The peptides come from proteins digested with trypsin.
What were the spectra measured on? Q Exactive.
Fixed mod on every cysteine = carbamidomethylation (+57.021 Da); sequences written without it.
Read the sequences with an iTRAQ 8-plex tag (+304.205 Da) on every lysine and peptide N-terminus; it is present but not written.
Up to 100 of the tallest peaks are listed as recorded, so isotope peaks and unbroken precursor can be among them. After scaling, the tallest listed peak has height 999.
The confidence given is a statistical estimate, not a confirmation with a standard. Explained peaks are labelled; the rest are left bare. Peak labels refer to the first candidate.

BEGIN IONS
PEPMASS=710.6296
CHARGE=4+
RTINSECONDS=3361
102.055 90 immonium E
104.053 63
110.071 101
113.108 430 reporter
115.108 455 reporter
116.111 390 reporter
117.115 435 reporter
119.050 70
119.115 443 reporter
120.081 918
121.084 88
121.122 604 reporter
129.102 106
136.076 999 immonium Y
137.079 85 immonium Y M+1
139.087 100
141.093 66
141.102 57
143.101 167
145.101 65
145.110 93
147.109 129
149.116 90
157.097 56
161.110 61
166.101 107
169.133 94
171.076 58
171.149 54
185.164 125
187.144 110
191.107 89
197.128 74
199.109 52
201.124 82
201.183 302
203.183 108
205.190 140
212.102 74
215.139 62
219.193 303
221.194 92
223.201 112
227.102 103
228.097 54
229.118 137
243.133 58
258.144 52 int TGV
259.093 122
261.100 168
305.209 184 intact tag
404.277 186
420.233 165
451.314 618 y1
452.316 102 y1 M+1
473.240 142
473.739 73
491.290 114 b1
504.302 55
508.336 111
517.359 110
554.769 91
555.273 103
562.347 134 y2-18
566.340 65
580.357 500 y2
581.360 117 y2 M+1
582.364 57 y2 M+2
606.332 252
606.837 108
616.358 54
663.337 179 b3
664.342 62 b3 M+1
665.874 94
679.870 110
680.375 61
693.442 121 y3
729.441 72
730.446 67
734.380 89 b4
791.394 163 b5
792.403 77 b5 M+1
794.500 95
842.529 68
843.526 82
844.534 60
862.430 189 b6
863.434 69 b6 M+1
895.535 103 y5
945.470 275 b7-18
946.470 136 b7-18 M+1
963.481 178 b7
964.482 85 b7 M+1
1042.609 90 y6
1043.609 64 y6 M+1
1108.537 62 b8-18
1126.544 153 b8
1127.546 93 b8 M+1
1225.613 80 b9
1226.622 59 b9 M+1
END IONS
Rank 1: WGDAGATYVVESTGVFTTIEK, probability 0.99
PTMs: only the fixed ones | Theoretical neutral mass: 2838.4901 Da | Backbone bonds with an ion: 13 of 20 | Protein: glyceraldehyde-3-phosphate dehydrogenase (phosphorylating) (GAPDH, K9J9Z6) | Organism: Ctenopharyngodon idella | Precursor neutral mass: 2838.489 Da | Residues whose order the peaks leave open: G2-D3, V10-V15